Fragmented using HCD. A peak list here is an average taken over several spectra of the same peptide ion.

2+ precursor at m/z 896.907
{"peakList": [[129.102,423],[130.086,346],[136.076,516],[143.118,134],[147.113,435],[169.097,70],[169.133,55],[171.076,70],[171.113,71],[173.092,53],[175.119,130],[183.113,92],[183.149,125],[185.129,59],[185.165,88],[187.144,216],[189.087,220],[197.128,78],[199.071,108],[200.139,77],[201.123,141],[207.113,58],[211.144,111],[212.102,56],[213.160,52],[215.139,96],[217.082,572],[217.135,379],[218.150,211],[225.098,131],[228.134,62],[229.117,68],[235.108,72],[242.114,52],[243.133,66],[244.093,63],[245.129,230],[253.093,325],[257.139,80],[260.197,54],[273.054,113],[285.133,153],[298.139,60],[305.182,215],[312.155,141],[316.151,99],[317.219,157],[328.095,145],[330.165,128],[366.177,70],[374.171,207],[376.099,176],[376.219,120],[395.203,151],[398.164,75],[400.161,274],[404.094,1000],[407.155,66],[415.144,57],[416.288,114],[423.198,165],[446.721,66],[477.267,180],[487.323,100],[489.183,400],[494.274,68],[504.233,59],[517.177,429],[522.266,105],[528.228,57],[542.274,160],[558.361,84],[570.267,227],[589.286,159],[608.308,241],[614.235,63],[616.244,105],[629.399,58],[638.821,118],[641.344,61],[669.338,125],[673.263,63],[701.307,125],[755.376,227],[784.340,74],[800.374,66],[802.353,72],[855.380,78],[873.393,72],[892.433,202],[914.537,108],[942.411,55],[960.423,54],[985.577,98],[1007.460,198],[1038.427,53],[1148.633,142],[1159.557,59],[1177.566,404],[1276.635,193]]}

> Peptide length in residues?
The peptide is 16 residues long.

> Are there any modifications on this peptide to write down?
Yes, list cyclised carbamidomethylation on C1.

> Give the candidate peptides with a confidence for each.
{"C[Pyro-carbamidomethyl]EMIVGIDHFMTASAK": "99%"}

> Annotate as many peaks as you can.
y1 147.11 | y2 218.15 | y3 305.18 | y4 376.22 | y5 477.27 | y6 608.31 | y7 755.38 | y8 892.43 | y8++ 446.72 | y9 1007.46 | y9++ 504.23 | y11 1177.57 | y11++ 589.29 | y12 1276.64 | y12++ 638.82 | b2 273.05 | b3 404.09 | b4 517.18 | b5 616.24 | b6 673.26 | y1-H2O 129.10 | y1-NH3 130.09 | y2-H2O 200.14 | y2-NH3 201.12 | y11-H2O 1159.56 | a3 376.10 | a4 489.18 | int IDH 366.18 | int EMI 374.17 | int DHF 400.16 | int GIDH 423.20

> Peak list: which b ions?
b2, b3, b4, b5 and b6.

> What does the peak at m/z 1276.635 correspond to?
The peak at m/z 1276.635 is y12: the last 12 residues (VGIDHFMTASAK), charge 1+.